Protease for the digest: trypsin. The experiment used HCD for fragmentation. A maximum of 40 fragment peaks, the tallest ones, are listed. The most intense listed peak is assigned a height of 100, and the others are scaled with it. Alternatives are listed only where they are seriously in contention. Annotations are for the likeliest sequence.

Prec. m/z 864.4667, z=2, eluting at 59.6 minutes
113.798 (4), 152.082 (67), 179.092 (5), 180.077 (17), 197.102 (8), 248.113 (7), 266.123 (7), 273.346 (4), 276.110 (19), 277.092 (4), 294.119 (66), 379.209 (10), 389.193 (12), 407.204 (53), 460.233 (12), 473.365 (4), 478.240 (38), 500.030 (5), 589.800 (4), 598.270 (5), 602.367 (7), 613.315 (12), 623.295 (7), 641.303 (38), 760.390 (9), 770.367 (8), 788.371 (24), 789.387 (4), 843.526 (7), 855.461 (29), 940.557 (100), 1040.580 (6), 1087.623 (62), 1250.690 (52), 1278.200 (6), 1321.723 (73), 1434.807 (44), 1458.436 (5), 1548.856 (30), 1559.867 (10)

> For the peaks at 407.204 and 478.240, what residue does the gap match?
The spacing of 71.036 matches alanine (A), whose residue mass is 71.037.

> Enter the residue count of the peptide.
Length: 15 residues.

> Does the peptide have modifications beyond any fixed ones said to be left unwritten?
Affirmative: acetylation on the N-terminus.

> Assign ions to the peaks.
a1	152.082
b1	180.077
a2	266.123
b2-H2O	276.110
b2-NH3	277.092
b2	294.119
a3	379.209
b3-H2O	389.193
b3	407.204
b4-H2O	460.233
b4	478.240
y6	602.367
b10^2	613.315
b5-H2O	623.295
b5	641.303
b6-H2O	770.367
b6	788.371
parent-H2O^2	855.461
y9	940.557
y10	1087.623
y11	1250.690
y12	1321.723
y13	1434.807
y14	1548.856

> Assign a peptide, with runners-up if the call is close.
(ac)-HNIAYFPQIVSVAAR
How sure: high

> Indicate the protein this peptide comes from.
Isochorismatase domain-containing protein 2 (ISOC2, Q96AB3), residues 29 to 43.

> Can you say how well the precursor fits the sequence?
m/z (calc) = 864.4650; error = +1.9 ppm.

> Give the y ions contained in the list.
y6, y9, y10, y11, y12, y13 and y14.

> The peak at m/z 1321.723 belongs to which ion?
You are looking at y12 at m/z 1321.723, which corresponds to the last 12 residues (AYFPQIVSVAAR), charge 1+.